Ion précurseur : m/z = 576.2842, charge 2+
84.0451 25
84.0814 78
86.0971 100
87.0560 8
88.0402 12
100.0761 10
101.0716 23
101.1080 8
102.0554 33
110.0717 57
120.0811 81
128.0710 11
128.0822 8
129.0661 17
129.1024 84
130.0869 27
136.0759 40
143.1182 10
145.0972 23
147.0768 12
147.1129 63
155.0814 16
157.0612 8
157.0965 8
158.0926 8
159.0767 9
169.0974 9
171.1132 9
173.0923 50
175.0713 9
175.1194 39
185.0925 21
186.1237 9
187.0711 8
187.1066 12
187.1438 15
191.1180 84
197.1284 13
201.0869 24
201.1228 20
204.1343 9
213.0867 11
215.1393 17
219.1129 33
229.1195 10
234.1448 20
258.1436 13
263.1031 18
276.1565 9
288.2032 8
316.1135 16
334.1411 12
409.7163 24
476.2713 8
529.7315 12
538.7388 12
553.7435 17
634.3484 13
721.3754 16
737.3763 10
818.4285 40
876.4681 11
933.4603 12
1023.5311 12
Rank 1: AFDPSSASIEK (99%)
PTMs: none
Chemical formula: C50H78N12O19
Monoisotopic mass: 1150.5506 Da
Precursor error: +2.8 ppm
Bond coverage: 7 of 10
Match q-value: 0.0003
Organism: Caenorhabditis elegans
Order not shown by the fragments: A1-F2, S6-A7, S8-I9
Marked peaks: [(147.1129, "y1"), (276.1565, "y2"), (476.2713, "y4"), (634.3484, "y6"), (721.3754, "y7"), (818.4285, "y8"), (409.7163, "y8^2"), (933.4603, "y9"), (219.1129, "b2"), (334.1411, "b3"), (129.1024, "y1-H2O"), (130.0869, "y1-NH3"), (258.1436, "y2-H2O"), (191.1180, "a2"), (84.0451, "imm. E-H2O"), (84.0814, "imm. K-NH3"), (86.0971, "imm. L/I"), (88.0402, "imm. D"), (101.1080, "imm. K"), (102.0554, "imm. E"), (120.0811, "imm. F")]

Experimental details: Species in the dataset: Caenorhabditis elegans and Homo sapiens. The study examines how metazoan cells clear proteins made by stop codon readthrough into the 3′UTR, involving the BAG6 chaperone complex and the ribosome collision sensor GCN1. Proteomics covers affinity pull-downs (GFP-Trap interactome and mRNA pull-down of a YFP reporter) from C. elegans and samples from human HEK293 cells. For digestion, trypsin was used. For these measurements the instrument was Q Exactive HF and fragmentation was done by HCD.